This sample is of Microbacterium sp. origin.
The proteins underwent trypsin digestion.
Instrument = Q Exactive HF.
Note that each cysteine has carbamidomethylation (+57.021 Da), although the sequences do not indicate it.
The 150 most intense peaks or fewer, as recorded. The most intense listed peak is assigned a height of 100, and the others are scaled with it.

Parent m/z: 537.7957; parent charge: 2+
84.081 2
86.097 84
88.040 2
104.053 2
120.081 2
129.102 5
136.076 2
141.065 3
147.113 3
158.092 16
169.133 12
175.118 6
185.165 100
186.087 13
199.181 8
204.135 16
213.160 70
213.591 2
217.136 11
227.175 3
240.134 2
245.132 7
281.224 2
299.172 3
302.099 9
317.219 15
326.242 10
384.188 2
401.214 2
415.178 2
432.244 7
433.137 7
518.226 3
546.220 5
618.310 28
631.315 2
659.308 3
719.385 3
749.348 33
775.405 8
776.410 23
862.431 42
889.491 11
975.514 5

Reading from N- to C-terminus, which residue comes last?
That is lysine (K).

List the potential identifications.
VLLMGEDIGK
Posterior probability: 99%
Other contenders: -

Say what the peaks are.
147.113 y1
204.135 y2
317.219 y3
432.244 y4
618.310 y6
749.348 y7
862.431 y8
975.514 y9
213.160 b2
326.242 b3
129.102 y1-H2O
185.165 a2
199.181 int LL-CO
217.136 int LM-CO
227.175 int LL
245.132 int LM
302.099 int GED
433.137 int MGED
84.081 Imm-K-NH3
86.097 Imm-L/I
88.040 Imm-D
104.053 Imm-M